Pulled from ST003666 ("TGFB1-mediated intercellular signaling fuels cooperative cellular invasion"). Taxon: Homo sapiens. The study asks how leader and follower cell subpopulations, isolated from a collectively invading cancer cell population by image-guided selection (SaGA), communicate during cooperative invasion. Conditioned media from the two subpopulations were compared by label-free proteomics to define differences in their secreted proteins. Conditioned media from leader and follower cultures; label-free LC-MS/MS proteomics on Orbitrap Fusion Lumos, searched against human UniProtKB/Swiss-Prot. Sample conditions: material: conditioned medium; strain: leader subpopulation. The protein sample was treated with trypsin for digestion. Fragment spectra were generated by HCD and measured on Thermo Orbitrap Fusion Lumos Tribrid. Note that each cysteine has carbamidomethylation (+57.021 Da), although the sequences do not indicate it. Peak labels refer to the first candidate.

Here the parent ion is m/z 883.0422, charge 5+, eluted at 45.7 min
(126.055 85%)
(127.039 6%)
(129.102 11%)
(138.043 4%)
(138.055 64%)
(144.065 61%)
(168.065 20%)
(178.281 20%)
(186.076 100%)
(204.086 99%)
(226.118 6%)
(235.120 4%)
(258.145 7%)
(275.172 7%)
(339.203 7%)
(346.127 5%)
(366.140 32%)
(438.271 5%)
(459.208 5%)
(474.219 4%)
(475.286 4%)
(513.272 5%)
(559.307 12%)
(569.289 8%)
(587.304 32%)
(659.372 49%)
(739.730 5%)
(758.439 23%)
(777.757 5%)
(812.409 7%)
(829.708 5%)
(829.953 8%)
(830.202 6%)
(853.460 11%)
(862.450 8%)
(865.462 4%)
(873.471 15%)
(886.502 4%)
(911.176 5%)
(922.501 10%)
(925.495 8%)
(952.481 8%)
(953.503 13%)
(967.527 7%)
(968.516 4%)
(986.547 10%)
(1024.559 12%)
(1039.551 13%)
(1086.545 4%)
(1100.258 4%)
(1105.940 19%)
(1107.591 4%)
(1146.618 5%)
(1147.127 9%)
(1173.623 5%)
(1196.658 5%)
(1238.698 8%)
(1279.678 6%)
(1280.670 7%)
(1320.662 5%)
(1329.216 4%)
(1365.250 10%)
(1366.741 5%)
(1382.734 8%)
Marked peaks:
129.10  y1-H2O
138.06  HexNAc fragment oxonium
144.07  HexNAc fragment oxonium
168.07  HexNAc-2H2O oxonium
186.08  HexNAc-H2O oxonium
204.09  HexNAc oxonium
226.12  PQ internal
235.12  PH internal
258.15  y2-NH3
275.17  y2
339.20  LPQ internal
346.13  TDE internal
366.14  HexHexNAc oxonium
438.27  PQLV internal
459.21  TDEL internal
474.22  b4
475.29  y4
559.31  a5
569.29  b5-H2O
587.30  b5
659.37  y6
739.73  b20^3
758.44  y7
812.41  b7
829.71  Y0^4
829.95  Y0^4+i
830.20  Y0^4+2i
853.46  b23^3
865.46  y16-NH3^2
873.47  y8
922.50  y17^2
925.50  b8
967.53  b17^2
986.55  y9
1024.56  b9
1039.55  y19^2
1105.94  Y0^3
1107.59  b10-H2O
1146.62  y21^2
1147.13  y21^2+i
1173.62  Y1^3
1238.70  b11
1279.68  b23^2
1329.22  b24^2
1365.25  y25^2
1382.73  y13
Top hit: KTDELPQLVTLPHPNLHGPEILDVPSTVQK and O-linked sugar of composition HexNAc3Hex3 (+1095.397 Da), position not fixed by the fragments - 0.90